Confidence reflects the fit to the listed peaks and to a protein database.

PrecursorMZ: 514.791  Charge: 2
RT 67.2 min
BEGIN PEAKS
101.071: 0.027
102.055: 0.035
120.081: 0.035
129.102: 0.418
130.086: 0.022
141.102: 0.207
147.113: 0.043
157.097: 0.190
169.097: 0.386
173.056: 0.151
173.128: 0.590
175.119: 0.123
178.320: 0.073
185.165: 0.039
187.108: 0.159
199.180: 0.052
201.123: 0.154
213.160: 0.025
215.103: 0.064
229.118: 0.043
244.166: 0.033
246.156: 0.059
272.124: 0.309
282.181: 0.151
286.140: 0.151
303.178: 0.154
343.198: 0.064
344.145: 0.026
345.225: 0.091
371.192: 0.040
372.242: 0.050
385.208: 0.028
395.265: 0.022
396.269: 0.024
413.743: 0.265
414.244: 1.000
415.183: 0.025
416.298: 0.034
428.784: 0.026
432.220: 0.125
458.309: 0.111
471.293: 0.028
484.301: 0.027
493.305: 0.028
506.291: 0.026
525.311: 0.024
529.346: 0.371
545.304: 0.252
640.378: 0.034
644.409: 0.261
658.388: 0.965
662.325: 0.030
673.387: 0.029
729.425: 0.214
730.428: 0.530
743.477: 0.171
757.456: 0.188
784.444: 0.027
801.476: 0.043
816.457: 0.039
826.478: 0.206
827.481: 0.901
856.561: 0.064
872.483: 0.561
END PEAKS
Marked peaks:
| m/z | ion |
|---|---|
| 175.12 | y(1) +R |
| 246.16 | y(2) +A |
| 345.23 | y(3) +V |
| 458.31 | y(4) +I |
| 529.35 | y(5) +A |
| 658.39 | y(6) +E |
| 757.46 | y(7) +V |
| 872.48 | y(8) +D |
| 157.10 | b(2) +GV |
| 272.12 | b(3) +D |
| 371.19 | b(4) +V |
| 640.38 | y(6)-H2O |
| 129.10 | a(2) |
| 343.20 | a(4) |
| 344.15 | DVE internal |
| 415.18 | DVEA internal |
| 102.06 | immonium E |
Call: GVDVEAIVAR (confidence 0.75) / GVDVEALVAR (confidence 0.25)
These differ only by I and L, which have the same mass.
Observed mass: 1027.567 Da

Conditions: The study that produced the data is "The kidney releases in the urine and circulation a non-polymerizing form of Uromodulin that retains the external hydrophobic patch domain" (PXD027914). Sample conditions: organism: Homo sapiens; method: Orbitrap Fusion Lumos, trypsin digest, EThcD. The peptides result from digestion with trypsin. Method used for fragmentation: HCD.